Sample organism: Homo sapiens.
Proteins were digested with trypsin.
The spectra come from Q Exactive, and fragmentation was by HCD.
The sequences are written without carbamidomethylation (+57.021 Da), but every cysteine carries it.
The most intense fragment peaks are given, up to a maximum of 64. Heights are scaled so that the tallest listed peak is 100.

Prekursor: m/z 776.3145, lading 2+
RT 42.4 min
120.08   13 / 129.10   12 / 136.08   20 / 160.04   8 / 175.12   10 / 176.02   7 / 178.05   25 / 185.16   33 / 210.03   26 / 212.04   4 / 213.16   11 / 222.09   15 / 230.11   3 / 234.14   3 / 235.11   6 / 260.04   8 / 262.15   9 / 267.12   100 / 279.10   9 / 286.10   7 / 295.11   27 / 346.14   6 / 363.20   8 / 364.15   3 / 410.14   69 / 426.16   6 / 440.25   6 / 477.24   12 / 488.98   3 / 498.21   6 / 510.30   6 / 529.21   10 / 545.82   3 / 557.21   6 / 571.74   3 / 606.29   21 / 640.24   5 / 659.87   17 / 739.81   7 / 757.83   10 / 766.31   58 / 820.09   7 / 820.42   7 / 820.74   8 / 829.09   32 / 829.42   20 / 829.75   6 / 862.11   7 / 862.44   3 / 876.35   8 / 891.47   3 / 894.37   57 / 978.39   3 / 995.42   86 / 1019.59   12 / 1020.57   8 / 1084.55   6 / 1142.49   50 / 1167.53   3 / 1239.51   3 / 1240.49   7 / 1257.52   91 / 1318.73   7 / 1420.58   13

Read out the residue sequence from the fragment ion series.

The precursor, m/z 776.3145 with charge state 2+, has neutral mass 1550.614 Da.

Series: y; read from: C-terminus; start: water plus a proton (19.018):
y1 175.12: +156.10 = R
y2 262.15: +87.03 = S
y3 363.20: +101.05 = T
y4 477.24: +114.04 = N
y5 606.29: +129.05 = E
y6 766.31: +160.02 = C(+57.02)
y7 894.37: +128.06 = Q
y8 995.42: +101.05 = T
y9 1142.49: +147.07 = F
y10 1257.52: +115.03 = D
y11 1420.58: +163.06 = Y
Remaining mass between the last y ion and MH+: 131.04 = M

Starting from a proton (1.007), the b series reads from the N-terminus:
b2 295.11: +294.10 = a gap that may be F + M(+15.99), or M + Y (this step gives no order)
b3 410.14: +115.03 = D
b4 557.21: +147.07 = F

The assignment is MYDFTQCENTSR, and calculation gives its mass as 1550.613 Da.

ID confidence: 99%
Explained peaks: 267.12 -> a2 | 1257.52 -> y10 | 995.42 -> y8 | 410.14 -> b3 | 766.31 -> y6 | 894.37 -> y7 | 1142.49 -> y9 | 295.11 -> b2 | 606.29 -> y5 | 136.08 -> immonium Y | 120.08 -> immonium F | 1420.58 -> y11 | 477.24 -> y4 | 529.21 -> a4 | 175.12 -> y1 | 262.15 -> y2 | 279.10 -> YD internal | 363.20 -> y3 | 1240.49 -> y10-NH3 | 426.16 -> YDF internal | 557.21 -> b4 | 498.21 -> y8++ | 346.14 -> DFT-H2O internal | 640.24 -> b5-H2O | 571.74 -> y9++ | 364.15 -> DFT internal | 978.39 -> y8-NH3 | 230.11 -> TQ internal | 1239.51 -> y10-H2O